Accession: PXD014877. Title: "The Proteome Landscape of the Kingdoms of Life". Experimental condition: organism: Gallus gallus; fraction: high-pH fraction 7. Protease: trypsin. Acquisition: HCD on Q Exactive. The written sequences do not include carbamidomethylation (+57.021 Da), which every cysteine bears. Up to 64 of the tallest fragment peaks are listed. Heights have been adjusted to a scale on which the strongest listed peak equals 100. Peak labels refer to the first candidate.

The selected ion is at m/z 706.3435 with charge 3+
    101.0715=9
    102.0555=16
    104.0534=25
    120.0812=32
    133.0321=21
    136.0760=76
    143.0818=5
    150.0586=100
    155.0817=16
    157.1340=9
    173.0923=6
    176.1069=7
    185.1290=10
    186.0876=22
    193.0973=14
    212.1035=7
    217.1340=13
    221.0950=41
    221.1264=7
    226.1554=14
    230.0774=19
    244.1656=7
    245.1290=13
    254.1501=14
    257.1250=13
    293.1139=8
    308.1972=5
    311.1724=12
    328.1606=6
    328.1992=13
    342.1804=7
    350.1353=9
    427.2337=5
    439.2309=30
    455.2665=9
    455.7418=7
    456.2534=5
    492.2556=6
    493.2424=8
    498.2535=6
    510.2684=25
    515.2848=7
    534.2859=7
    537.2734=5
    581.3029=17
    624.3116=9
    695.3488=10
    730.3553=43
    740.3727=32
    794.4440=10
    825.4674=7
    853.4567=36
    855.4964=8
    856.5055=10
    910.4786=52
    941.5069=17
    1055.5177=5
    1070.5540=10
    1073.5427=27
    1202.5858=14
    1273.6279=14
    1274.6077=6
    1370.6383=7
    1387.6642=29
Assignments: 101.0715 -> immonium Q; 102.0555 -> immonium E; 104.0534 -> immonium M; 120.0812 -> immonium F; 136.0760 -> immonium Y; 143.0818 -> internal-AA; 150.0586 -> y1; 155.0817 -> internal-PG; 186.0876 -> internal-AN; 212.1035 -> internal-NP; 217.1340 -> a2; 221.0950 -> y2; 245.1290 -> b2; 254.1501 -> internal-PGV; 257.1250 -> internal-GQA; 293.1139 -> internal-YE; 308.1972 -> internal-PPL; 311.1724 -> internal-PGVG; 328.1606 -> internal-GQAA; 342.1804 -> b3; 350.1353 -> internal-GYE; 439.2309 -> internal-PGVGQ; 455.2665 -> b4; 510.2684 -> internal-PGVGQA; 730.3553 -> y8; 740.3727 -> b9; 825.4674 -> a10; 853.4567 -> b10; 910.4786 -> b11; 1073.5427 -> b12; 1202.5858 -> b13; 1273.6279 -> b14; 1370.6383 -> b15-NH3; 1387.6642 -> b15
Suggested sequence: FPPLGGGGGIGYEANPGVGQAAM
ID confidence: firm
Chemical formula: C94H141N25O29S | Monoisotopic mass: 2116.0048 Da | Matched intensity: 73% | Neutral mass: 2116.009 Da